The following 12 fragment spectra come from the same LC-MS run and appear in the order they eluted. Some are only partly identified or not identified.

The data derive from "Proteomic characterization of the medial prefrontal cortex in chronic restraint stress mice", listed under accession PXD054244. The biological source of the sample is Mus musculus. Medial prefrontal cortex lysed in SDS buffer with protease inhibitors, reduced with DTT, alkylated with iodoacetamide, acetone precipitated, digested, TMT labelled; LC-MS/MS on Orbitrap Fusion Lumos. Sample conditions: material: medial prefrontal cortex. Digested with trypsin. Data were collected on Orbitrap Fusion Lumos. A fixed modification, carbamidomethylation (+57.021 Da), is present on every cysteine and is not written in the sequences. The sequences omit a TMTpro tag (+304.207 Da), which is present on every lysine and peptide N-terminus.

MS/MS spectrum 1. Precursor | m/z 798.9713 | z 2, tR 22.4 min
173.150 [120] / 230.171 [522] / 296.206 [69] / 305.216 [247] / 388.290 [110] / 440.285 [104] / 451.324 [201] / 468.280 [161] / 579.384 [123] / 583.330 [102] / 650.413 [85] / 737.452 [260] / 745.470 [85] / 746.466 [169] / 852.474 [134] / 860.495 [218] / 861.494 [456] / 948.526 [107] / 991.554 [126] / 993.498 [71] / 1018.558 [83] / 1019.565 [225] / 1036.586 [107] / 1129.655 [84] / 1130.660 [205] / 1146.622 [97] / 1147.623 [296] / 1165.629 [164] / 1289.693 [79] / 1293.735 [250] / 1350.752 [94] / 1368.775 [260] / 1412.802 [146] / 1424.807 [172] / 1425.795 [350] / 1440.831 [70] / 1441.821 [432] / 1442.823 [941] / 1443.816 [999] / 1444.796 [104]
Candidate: none found
Precursor neutral mass: 1595.928 Da

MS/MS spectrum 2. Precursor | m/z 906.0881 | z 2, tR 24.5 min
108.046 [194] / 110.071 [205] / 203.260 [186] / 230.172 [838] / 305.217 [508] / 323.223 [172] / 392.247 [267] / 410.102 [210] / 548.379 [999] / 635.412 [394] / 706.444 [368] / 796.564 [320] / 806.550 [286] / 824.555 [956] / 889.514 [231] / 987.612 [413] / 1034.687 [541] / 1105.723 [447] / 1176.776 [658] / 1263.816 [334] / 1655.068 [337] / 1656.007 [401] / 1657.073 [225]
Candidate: SKPLAASPK, 85%
Modified residues: only the fixed ones
Calculated mass: 1810.1498 Da
Precursor neutral mass: 1810.162 Da
Interpreted peaks:
108.046 [194] (?) / 110.071 [205] (?) / 203.260 [186] (?) / 230.172 [838] (?) / 305.217 [508] (tag ion) / 323.223 [172] (?) / 392.247 [267] (b1) / 410.102 [210] (?) / 548.379 [999] (y2) / 635.412 [394] (y3) / 706.444 [368] (y4) / 796.564 [320] (a2) / 806.550 [286] (b2-H2O) / 824.555 [956] (b2) / 889.514 [231] (?) / 987.612 [413] (y7) / 1034.687 [541] (b4) / 1105.723 [447] (b5) / 1176.776 [658] (b6) / 1263.816 [334] (b7) / 1655.068 [337] (?) / 1656.007 [401] (?) / 1657.073 [225] (?)

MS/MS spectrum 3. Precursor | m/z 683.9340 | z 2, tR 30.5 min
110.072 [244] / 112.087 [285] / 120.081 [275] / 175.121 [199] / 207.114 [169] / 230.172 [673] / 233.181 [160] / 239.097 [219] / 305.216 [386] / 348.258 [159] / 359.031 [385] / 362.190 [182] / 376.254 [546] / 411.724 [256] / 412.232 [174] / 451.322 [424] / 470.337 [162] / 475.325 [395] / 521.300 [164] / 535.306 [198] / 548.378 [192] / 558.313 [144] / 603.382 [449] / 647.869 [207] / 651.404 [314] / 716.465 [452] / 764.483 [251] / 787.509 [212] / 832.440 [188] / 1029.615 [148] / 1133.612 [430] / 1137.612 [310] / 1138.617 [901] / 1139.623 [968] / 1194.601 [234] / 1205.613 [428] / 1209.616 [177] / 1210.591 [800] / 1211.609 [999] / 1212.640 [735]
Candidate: AVQLAEK, 85%
Modified residues: only the fixed ones
Calculated mass: 1365.8477 Da
Precursor neutral mass: 1365.853 Da
Interpreted peaks:
110.072 [244] (?) / 112.087 [285] (?) / 120.081 [275] (?) / 175.121 [199] (?) / 207.114 [169] (?) / 230.172 [673] (?) / 233.181 [160] (?) / 239.097 [219] (?) / 305.216 [386] (tag ion) / 348.258 [159] (a1) / 359.031 [385] (?) / 362.190 [182] (?) / 376.254 [546] (b1) / 411.724 [256] (?) / 412.232 [174] (?) / 451.322 [424] (y1) / 470.337 [162] (?) / 475.325 [395] (b2) / 521.300 [164] (?) / 535.306 [198] (?) / 548.378 [192] (?) / 558.313 [144] (?) / 603.382 [449] (b3) / 647.869 [207] (?) / 651.404 [314] (y3) / 716.465 [452] (b4) / 764.483 [251] (y4) / 787.509 [212] (b5) / 832.440 [188] (?) / 1029.615 [148] (?) / 1133.612 [430] (?) / 1137.612 [310] (?) / 1138.617 [901] (?) / 1139.623 [968] (?) / 1194.601 [234] (?) / 1205.613 [428] (?) / 1209.616 [177] (?) / 1210.591 [800] (?) / 1211.609 [999] (?) / 1212.640 [735] (?)

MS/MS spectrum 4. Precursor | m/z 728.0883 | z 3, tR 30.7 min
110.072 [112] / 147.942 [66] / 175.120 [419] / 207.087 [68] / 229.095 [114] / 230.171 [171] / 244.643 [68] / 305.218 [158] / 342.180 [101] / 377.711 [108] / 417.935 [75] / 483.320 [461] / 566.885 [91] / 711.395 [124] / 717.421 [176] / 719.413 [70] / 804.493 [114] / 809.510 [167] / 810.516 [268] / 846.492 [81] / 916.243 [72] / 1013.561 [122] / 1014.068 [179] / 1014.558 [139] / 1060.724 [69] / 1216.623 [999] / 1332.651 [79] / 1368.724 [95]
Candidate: unidentified
Precursor neutral mass: 2181.243 Da

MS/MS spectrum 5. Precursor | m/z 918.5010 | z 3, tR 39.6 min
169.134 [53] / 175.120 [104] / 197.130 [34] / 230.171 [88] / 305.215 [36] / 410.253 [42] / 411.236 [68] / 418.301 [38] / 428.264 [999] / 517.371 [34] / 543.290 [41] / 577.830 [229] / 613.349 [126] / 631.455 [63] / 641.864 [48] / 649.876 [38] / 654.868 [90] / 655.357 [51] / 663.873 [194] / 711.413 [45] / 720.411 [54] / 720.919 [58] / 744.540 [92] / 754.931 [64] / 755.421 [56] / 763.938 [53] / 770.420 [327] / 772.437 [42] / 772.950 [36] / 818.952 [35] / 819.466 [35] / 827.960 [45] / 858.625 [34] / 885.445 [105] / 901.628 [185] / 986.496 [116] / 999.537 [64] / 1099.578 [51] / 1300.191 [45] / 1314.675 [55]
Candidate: not identified
Precursor neutral mass: 2752.481 Da

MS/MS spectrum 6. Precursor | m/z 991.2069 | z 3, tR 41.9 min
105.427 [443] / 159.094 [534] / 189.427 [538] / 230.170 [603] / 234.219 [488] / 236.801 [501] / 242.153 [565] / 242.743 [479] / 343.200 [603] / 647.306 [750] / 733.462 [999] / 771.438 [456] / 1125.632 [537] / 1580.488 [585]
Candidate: unidentified
Precursor neutral mass: 2970.599 Da

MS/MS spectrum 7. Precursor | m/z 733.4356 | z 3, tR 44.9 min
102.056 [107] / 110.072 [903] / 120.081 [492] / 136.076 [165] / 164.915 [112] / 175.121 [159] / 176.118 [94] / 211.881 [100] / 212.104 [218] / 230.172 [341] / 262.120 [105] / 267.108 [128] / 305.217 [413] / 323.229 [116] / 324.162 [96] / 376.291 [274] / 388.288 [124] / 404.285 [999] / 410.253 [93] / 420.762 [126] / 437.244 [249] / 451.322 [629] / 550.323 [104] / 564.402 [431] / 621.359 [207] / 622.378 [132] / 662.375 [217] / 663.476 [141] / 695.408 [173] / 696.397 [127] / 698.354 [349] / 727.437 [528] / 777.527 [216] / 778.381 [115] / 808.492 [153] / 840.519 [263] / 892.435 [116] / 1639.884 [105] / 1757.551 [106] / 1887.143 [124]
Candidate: VPPEILAMHENVLK, 98%
Modified residues: only the fixed ones
Calculated mass: 2197.2790 Da
Precursor neutral mass: 2197.285 Da
Interpreted peaks:
102.056 [107] (Imm-E) / 110.072 [903] (Imm-H) / 120.081 [492] (?) / 136.076 [165] (?) / 164.915 [112] (?) / 175.121 [159] (?) / 176.118 [94] (?) / 211.881 [100] (?) / 212.104 [218] (?) / 230.172 [341] (?) / 262.120 [105] (?) / 267.108 [128] (?) / 305.217 [413] (tag ion) / 323.229 [116] (?) / 324.162 [96] (?) / 376.291 [274] (a1) / 388.288 [124] (?) / 404.285 [999] (b1) / 410.253 [93] (?) / 420.762 [126] (?) / 437.244 [249] (internal PPEI) / 451.322 [629] (y1) / 550.323 [104] (internal PPEIL) / 564.402 [431] (y2) / 621.359 [207] (?) / 622.378 [132] (?) / 662.375 [217] (?) / 663.476 [141] (y3) / 695.408 [173] (?) / 696.397 [127] (?) / 698.354 [349] (?) / 727.437 [528] (b4) / 777.527 [216] (y4) / 778.381 [115] (?) / 808.492 [153] (?) / 840.519 [263] (b5) / 892.435 [116] (?) / 1639.884 [105] (?) / 1757.551 [106] (?) / 1887.143 [124] (?)

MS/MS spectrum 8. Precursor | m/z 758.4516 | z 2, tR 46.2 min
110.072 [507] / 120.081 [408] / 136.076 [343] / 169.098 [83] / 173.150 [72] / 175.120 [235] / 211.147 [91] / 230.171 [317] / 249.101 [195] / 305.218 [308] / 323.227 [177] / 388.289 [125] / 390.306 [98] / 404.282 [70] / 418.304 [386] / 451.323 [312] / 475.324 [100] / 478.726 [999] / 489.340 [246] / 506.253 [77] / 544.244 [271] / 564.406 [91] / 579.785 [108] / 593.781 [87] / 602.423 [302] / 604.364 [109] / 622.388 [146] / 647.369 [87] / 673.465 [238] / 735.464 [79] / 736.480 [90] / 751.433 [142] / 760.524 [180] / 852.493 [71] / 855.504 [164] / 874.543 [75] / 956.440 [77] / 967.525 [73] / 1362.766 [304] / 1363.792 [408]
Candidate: none found
Precursor neutral mass: 1514.889 Da

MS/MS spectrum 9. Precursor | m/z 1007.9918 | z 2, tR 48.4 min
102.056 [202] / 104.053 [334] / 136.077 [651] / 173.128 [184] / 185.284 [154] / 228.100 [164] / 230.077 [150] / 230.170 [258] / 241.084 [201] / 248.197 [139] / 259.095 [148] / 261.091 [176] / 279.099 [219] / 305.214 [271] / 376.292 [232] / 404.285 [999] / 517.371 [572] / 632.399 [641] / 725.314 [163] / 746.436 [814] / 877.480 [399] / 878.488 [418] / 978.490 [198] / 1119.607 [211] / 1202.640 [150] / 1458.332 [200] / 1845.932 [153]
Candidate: no reliable match
Precursor neutral mass: 2013.969 Da

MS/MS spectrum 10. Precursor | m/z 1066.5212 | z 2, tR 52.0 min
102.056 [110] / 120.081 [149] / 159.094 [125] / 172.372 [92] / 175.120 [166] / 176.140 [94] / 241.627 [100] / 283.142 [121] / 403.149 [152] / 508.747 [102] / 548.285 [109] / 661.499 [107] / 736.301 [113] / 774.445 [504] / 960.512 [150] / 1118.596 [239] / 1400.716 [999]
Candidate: no reliable match
Precursor neutral mass: 2131.028 Da

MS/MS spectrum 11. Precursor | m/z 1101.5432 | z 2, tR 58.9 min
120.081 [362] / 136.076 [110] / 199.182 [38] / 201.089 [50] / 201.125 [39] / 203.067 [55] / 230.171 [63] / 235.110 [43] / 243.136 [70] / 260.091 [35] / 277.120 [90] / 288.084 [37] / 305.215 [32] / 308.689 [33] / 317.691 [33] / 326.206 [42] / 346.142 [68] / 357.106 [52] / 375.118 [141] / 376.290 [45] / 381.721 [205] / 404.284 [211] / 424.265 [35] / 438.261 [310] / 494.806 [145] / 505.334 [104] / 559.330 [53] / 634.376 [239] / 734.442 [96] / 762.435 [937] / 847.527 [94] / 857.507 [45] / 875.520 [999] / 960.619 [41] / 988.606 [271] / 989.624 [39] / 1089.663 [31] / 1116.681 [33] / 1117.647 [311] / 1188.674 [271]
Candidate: none found
Precursor neutral mass: 2201.072 Da

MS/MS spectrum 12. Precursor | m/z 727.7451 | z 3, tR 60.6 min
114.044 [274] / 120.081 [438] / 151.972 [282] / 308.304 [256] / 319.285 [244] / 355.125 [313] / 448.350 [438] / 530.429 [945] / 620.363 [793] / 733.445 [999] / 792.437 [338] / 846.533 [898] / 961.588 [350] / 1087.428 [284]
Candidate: no confident match
Precursor neutral mass: 2180.213 Da